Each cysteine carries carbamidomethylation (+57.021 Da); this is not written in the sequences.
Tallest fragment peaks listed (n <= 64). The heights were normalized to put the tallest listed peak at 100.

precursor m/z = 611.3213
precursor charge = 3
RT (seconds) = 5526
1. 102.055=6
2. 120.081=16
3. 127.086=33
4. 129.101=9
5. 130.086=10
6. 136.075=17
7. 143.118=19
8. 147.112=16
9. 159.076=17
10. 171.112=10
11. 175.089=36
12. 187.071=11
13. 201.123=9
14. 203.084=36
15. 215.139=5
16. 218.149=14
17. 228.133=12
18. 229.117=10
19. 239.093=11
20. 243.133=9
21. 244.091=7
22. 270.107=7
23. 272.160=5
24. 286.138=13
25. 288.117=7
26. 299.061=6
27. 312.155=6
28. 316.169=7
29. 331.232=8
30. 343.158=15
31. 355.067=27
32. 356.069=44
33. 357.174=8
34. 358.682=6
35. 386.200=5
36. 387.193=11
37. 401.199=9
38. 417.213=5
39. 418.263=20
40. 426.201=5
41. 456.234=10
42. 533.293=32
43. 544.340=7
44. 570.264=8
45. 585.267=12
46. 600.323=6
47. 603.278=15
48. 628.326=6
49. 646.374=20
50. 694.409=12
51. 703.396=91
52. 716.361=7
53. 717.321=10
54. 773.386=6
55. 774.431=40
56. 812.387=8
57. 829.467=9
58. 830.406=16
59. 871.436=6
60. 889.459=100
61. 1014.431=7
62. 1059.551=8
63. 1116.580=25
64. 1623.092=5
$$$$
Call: AMIESALGGIDAGLDSLAK [0.99]
Error: +1.3 ppm | Intensity explained: 71% | Bond coverage: 15 of 18 | Measured neutral mass: 1830.942 Da | Order not fixed by the main ion series: A1-M2, E4-A6
Peak identities: 102.055 -> immonium E | 129.101 -> y1-H2O | 130.086 -> y1-NH3 | 143.118 -> int LG-CO | 147.112 -> y1 | 159.076 -> int SA | 171.112 -> int LG | 175.089 -> a2 | 187.071 -> int DA | 201.123 -> y2-NH3 | 203.084 -> b2 | 215.139 -> int IE-CO | 218.149 -> y2 | 228.133 -> int LGG | 229.117 -> int ID | 243.133 -> int IE | 244.091 -> int DAG | 270.107 -> int ESA-H2O | 272.160 -> int SAL | 286.138 -> int GID | 288.117 -> int ESA | 316.169 -> b3 | 331.232 -> y3 | 343.158 -> int GGID | 357.174 -> int GIDA | 401.199 -> int IESA | 418.263 -> y4 | 533.293 -> y5 | 585.267 -> b6-H2O | 603.278 -> b6 | 646.374 -> y6 | 703.396 -> y7 | 716.361 -> b7 | 773.386 -> b8 | 774.431 -> y8 | 812.387 -> b9-H2O | 830.406 -> b9 | 889.459 -> y9 | 1116.580 -> y12

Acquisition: Sample from Marchantia polymorpha. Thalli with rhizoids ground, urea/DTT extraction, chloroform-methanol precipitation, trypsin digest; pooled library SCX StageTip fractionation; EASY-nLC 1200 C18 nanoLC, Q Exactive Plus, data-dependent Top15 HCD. Experimental condition: run type: fraction series; material: thallus with rhizoids; pooled conditions: Tak-1, Tak-2, Mpfer-1, Mpmri-1; extract: strong cation exchange fractionation; fraction: SCX fraction 7. Digestion was done with trypsin. Instrument: Q Exactive Plus; fragmentation: HCD.